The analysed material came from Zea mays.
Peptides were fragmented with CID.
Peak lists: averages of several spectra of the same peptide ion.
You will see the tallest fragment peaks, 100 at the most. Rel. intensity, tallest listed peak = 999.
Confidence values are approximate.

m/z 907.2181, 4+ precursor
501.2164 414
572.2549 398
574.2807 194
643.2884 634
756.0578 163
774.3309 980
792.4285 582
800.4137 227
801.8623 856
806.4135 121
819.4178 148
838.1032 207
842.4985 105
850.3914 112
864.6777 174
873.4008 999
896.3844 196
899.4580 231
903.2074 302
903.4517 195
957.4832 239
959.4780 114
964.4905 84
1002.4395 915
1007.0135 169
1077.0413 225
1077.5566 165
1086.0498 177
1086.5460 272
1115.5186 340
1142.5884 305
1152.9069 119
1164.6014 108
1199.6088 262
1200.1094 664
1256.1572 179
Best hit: AVGESVQKPLLYYDHNVVGTINLLEVMAAHGC[Carbamidomethyl]K
Conf.: 90%
Alternative assignments: none close
Mods: carbamidomethylation on C32; Molecular formula: C161H257N43O48S2; Theoretical neutral mass: 3624.8433 Da; Bond coverage: 13 of 32; Residues whose order the peaks leave open: A1-V2, G3-V17, G19-T20, H30-K33
Ions assigned: 873.4008 [y8], 774.3309 [y7], 1002.4395 [y9], 1200.1094 [b22^2+ isotope], 643.2884 [y6], 501.2164 [y4], 572.2549 [y5], 1115.5186 [y10], 1142.5884 [b21^2+], 1086.5460 [b20^2+ isotope], 1199.6088 [b22^2+], 957.4832 [b17^2+], 1077.0413 [b20-H2O^2+], 1256.1572 [b23^2+], 1086.0498 [b20^2+], 864.6777 [y31^4+], 1007.0135 [b18^2+], 1077.5566 [b20-H2O^2+ isotope]